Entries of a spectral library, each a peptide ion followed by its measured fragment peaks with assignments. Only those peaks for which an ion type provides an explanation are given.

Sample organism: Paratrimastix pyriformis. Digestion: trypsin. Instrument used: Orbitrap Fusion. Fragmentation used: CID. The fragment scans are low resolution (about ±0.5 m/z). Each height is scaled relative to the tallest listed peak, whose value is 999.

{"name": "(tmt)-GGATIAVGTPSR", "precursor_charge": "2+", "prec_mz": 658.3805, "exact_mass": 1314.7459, "mass": [342.20, 359.24, 415.28, 486.79, 516.35, 599.44, 601.56, 611.48, 616.28, 629.33, 649.53, 687.35, 700.48, 799.59, 856.64, 901.57, 957.62, 972.72, 1029.66, 1141.71], "abundance": [160, 87, 51, 38, 152, 34, 70, 79, 84, 162, 999, 123, 302, 291, 140, 57, 272, 46, 43, 83], "ion": ["y3-NH3", "y3", "b3", "y10++", "b4", "y6-NH3", "a5", "b5-H2O", "y6", "b5", "p-H2O++", "y7", "b6", "b7", "b8", "y9", "b9", "y10", "y11", "b11"]}
Chance of being right: 0.99

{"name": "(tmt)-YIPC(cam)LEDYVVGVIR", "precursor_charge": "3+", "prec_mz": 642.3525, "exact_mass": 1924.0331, "mass": [288.26, 387.28, 388.31, 393.42, 438.98, 444.33, 445.29, 503.58, 506.37, 507.36, 543.40, 544.41, 560.94, 582.03, 624.44, 625.46, 682.85, 692.04, 710.52, 741.68, 763.35, 764.43, 770.19, 805.54, 806.45, 819.90, 876.44, 877.41, 920.57, 921.56, 1005.49, 1049.66, 1120.63, 1121.67, 1283.77, 1284.75], "abundance": [127, 160, 31, 117, 108, 640, 160, 156, 339, 65, 563, 161, 195, 46, 23, 33, 34, 999, 39, 823, 148, 62, 336, 80, 52, 305, 167, 30, 101, 61, 20, 37, 118, 96, 26, 21], "ion": ["y2", "y3", "y3 M+1", "b1", "b5++", "y4", "y4 M+1", "b6++", "b2", "b2 M+1", "y5", "y5 M+1", "b7++", "y10++", "y6-H2O", "y6-NH3", "b9-H2O++", "b9++", "y12++", "b10++", "b4", "b4 M+1", "b11++", "y7", "y7 M+1", "b12++", "b5", "b5 M+1", "y8", "y8 M+1", "b6", "y9", "b7", "b7 M+1", "b8", "b8 M+1"]}
Chance of being right: 0.99

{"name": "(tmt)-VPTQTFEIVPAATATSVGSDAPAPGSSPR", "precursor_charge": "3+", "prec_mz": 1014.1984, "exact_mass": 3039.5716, "mass": [329.30, 359.18, 582.27, 600.31, 601.35, 768.43, 769.48, 839.41, 879.49, 954.54, 1000.79, 1032.52, 1041.57, 1042.67, 1098.57, 1145.73, 1146.71, 1197.70, 1198.67, 1221.55, 1244.81, 1284.74, 1385.72], "abundance": [74, 60, 43, 999, 354, 685, 378, 181, 153, 115, 64, 73, 111, 78, 189, 231, 193, 211, 167, 215, 671, 56, 46], "ion": ["b1", "y3", "y6-H2O", "y6", "y6 M+1", "y8", "y8 M+1", "y9", "b15++", "y10", "b18++", "b7", "y11", "y11 M+1", "y12", "b8", "b8 M+1", "y13", "y13 M+1", "b23++", "b9", "y14", "y15"]}
Chance of being right: 0.99